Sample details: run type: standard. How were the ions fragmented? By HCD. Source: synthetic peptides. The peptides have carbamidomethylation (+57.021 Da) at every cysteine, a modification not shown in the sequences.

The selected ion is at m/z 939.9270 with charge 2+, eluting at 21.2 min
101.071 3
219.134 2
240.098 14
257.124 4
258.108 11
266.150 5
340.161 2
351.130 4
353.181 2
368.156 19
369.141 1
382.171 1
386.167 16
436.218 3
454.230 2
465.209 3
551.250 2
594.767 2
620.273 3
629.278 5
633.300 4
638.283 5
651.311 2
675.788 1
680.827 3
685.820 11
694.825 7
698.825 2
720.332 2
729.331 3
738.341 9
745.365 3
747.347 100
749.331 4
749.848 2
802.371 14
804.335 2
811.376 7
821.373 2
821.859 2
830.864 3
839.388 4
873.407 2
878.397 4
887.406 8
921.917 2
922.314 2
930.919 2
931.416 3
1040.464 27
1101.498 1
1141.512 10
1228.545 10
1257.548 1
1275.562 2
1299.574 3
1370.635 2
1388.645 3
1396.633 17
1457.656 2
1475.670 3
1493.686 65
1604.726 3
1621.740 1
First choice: EQQPPASTPGHGPSDSSIS 99%
PTMs: none
Monoisotopic mass: 1877.8391 Da
Intensity explained: 84%
Backbone bonds with an ion: 10 of 18
Neutral mass: 1877.839 Da
Residues the ladder does not order: E1-Q2, P9-H11, G12-S17
Peak annotations:
101.071,imm. Q
219.134,y2
240.098,b2-H2O
257.124,QQ internal
258.108,b2
266.150,PPA internal
353.181,PPAS internal
368.156,b3-H2O
369.141,b3-NH3
386.167,b3
454.230,PPAST internal
465.209,b4-H2O
633.300,b6-H2O
651.311,b6
698.825,y15++
720.332,b7-H2O
738.341,b7
747.347,y16++
749.331,y8
802.371,y17-H2O++
811.376,y17++
821.373,b8-H2O
821.859,b17-H2O++
830.864,b17++
839.388,b8
878.397,b18-H2O++
887.406,b18++
930.919,parent-H2O++
931.416,parent-NH3++
1040.464,y11
1141.512,y12
1228.545,y13
1299.574,y14
1396.633,y15
1475.670,y16-H2O
1493.686,y16
1604.726,y17-NH3
1621.740,y17